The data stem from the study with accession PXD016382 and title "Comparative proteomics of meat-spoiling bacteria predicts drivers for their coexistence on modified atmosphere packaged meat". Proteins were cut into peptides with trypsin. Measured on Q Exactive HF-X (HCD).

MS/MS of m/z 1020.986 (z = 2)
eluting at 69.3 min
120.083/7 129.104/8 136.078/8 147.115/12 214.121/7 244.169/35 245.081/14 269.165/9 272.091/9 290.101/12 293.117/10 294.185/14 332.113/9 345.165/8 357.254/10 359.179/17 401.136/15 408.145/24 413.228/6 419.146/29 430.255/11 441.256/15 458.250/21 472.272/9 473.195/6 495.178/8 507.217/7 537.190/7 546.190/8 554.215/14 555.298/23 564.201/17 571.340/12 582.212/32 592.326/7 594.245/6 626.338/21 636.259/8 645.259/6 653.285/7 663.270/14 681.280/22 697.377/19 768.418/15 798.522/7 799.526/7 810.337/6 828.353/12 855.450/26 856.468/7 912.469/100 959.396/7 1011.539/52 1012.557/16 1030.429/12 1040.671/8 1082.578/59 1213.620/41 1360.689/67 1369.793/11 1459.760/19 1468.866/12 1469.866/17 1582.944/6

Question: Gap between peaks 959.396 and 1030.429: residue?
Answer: gap=71.033; residue=alanine (A); residue mass=71.037

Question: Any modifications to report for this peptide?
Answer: No, there is none to report.

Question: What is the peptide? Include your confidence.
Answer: SSDEYVFMAVGSAAANFFK
P(correct): 0.99
Not ruled out: nothing close

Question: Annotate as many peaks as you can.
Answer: 120.083 [immonium F] | 129.104 [y1-18] | 136.078 [immonium Y] | 147.115 [y1] | 245.081 [int. DE] | 272.091 [b3-18] | 290.101 [b3] | 293.117 [int. EY] | 294.185 [y2] | 332.113 [int. SDE] | 359.179 [int. MAVG] | 401.136 [b4-18] | 408.145 [int. DEY] | 419.146 [b4] | 441.256 [y3] | 495.178 [int. SDEY] | 507.217 [int. DEYV] | 554.215 [a5] | 555.298 [y4] | 564.201 [b5-18] | 582.212 [b5] | 626.338 [y5] | 653.285 [a6] | 663.270 [b6-18] | 681.280 [b6] | 697.377 [y6] | 768.418 [y7] | 810.337 [b7-18] | 828.353 [b7] | 855.450 [y8] | 912.469 [y9] | 959.396 [b8] | 1011.539 [y10] | 1030.429 [b9] | 1082.578 [y11] | 1213.620 [y12] | 1360.689 [y13] | 1459.760 [y14]
Probable second peptide in the scan: VGGMLIVDDVLQGGTILLPK, charge 2, m/z 1019.60; its peaks: 214.121 [b3] | 244.169 [y2] | 345.165 [b4] | 357.254 [y3] | 458.250 [b5] | 798.522 [y8]